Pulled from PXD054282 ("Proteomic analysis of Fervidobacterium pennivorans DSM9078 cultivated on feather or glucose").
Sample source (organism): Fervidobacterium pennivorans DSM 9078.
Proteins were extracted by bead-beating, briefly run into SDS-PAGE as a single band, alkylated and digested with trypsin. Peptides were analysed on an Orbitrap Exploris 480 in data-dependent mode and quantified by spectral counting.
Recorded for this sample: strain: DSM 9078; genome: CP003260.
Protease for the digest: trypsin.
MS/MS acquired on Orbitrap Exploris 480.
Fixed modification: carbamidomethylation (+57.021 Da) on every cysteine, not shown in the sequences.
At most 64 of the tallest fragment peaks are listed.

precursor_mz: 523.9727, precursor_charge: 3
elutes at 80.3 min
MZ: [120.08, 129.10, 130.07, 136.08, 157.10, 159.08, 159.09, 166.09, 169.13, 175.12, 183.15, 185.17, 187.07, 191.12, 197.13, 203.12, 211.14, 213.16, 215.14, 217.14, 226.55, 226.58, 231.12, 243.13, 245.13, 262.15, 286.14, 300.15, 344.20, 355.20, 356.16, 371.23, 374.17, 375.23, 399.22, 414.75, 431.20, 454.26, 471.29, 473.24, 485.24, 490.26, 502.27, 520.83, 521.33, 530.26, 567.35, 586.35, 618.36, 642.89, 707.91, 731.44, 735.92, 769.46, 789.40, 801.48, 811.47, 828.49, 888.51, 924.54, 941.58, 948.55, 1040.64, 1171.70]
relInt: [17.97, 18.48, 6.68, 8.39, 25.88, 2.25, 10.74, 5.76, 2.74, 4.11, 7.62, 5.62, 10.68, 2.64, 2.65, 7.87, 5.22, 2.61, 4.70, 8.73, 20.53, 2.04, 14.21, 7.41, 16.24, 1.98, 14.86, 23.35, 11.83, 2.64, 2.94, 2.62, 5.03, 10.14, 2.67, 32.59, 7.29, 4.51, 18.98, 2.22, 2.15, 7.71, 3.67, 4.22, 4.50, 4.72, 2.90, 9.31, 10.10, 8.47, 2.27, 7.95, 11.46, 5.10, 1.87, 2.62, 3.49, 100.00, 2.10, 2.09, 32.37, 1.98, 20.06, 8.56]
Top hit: VGELMVLPLKDLSR [near certain]
Modifications: none
Theoretical neutral mass: 1568.8960 Da
Mass error: +0.2 ppm
Matched intensity: 84%
Cleavages seen: 13 of 13
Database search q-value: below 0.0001
Protein: Redox-sensing transcriptional repressor Rex (rex, H9UBT4)
Location: 132-145
Measured neutral mass: 1568.896 Da
Termini: one end was not made by the enzyme
Residues whose order the peaks leave open: none
Annotation: a2 (129.10), b2 (157.10), int(GE-28) (159.08), y1 (175.12), int(LP-28) (183.15), int(VL-28) (185.17), int(GE) (187.07), int(MV-28) (203.12), int(LP) (211.14), int(VL) (213.16), int(EL-28) (215.14), int(LM-28) (217.14), int(MV) (231.12), int(EL) (243.13), int(LM) (245.13), y2 (262.15), b3 (286.14), int(GEL) (300.15), int(LMV) (344.20), int(ELM-18) (356.16), a4 (371.23), int(ELM) (374.17), y3 (375.23), b4 (399.22), y7^2+ (414.75), int(GELM) (431.20), int(PLKD) (454.26), y8^2+ (471.29), int(ELMV) (473.24), y4 (490.26), a5 (502.27), y9^2+ (520.83), y9^2+ isotope (521.33), b5 (530.26), int(PLKDL) (567.35), y10^2+ (586.35), y5 (618.36), y11^2+ (642.89), y6 (731.44), y13^2+ (735.92), y7-17 (811.47), y7 (828.49), y8-17 (924.54), y8 (941.58), y9 (1040.64), y10 (1171.70)